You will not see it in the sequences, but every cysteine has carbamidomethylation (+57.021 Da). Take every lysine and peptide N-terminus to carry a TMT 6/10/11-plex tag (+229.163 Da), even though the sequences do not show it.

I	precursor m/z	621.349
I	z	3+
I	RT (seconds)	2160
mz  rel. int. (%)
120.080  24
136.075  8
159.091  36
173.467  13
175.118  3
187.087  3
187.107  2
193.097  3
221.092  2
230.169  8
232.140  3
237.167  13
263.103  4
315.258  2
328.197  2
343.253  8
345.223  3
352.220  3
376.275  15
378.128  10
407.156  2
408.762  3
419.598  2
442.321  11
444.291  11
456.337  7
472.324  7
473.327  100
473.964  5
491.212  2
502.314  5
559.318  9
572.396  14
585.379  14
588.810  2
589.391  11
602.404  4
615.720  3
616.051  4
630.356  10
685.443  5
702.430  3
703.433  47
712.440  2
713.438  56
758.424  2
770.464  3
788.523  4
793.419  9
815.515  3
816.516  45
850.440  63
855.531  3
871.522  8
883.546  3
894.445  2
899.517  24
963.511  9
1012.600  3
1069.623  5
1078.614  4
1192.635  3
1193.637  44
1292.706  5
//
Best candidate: ILEQWIGYADVLGR (confident)
PTMs: only the fixed ones
Molecular formula: C84[13C]4H137N20[15N]O23
Calculated mass: 1861.0301 Da
Backbone bonds with an ion: 13 of 13
Species: Chaetomium thermophilum
Observed mass: 1861.025 Da
What each peak is: 136.075 = imm Y; 159.091 = imm W; 175.118 = y1; 230.169 = intact tag; 232.140 = y2; 315.258 = a1; 328.197 = y3-NH3; 343.253 = b1; 345.223 = y3; 407.156 = GYAD internal; 444.291 = y4; 456.337 = b2; 559.318 = y5; 585.379 = b3; 630.356 = y6; 685.443 = a4; 713.438 = b4; 793.419 = y7; 850.440 = y8; 871.522 = a5; 899.517 = b5; 1012.600 = b6; 1069.623 = b7
Apparently also in the isolation window: IVFNLFDDVVPK, 3+, precursor 622.04. Ions: 376.275 = y1; 442.321 = b2; 473.327 = y2; 572.396 = y3; 589.391 = b3; 703.433 = b4; 816.516 = b5; 1078.614 = b7; 1193.637 = b8; 1292.706 = b9

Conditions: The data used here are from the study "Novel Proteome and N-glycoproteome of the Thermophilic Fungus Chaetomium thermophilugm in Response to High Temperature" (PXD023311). Species: Thermochaetoides thermophila. Sample conditions: strain: CGMCC 3.17990; material: mycelium; medium: CCM medium; time: 3 days growth; temperature: 30, 50 and 55 °C mixed in one TMT set; fraction: 17. Proteins were digested with trypsin. MS2 spectra: HCD, acquired on Q Exactive Plus.